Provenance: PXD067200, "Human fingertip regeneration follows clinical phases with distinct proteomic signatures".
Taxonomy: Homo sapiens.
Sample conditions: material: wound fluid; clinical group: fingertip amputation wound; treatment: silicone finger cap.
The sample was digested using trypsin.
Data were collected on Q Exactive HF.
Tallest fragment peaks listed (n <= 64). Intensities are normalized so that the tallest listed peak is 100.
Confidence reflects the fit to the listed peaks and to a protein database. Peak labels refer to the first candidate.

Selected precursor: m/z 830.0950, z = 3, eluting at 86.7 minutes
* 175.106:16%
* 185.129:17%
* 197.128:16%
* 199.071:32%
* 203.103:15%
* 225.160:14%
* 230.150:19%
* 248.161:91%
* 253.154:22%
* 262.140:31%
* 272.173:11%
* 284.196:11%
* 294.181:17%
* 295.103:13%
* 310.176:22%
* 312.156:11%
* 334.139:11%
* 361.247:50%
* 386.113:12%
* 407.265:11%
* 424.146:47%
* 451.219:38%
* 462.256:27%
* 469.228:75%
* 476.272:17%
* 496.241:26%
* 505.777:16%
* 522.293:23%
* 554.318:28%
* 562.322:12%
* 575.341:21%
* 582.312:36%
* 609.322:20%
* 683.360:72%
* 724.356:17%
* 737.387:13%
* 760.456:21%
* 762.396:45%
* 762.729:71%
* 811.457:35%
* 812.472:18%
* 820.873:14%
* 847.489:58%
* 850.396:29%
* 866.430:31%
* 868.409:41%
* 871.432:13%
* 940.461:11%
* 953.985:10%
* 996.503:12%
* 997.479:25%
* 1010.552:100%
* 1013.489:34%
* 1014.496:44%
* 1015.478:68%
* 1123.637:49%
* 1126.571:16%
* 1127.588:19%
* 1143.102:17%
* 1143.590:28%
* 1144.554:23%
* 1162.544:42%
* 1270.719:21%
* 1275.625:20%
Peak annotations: a2 (175.11); b2 (203.10); y2 (262.14); y4 (462.26); y5 (575.34); y20+++ (762.73); y16++ (940.46); y20++ (1143.59)
Ranked matches:
1. TTPPVLDSDGSFFLYSK[Carboxymethyl]LTVDK (35%)
2. other (65%)
Precursor neutral mass: 2487.263 Da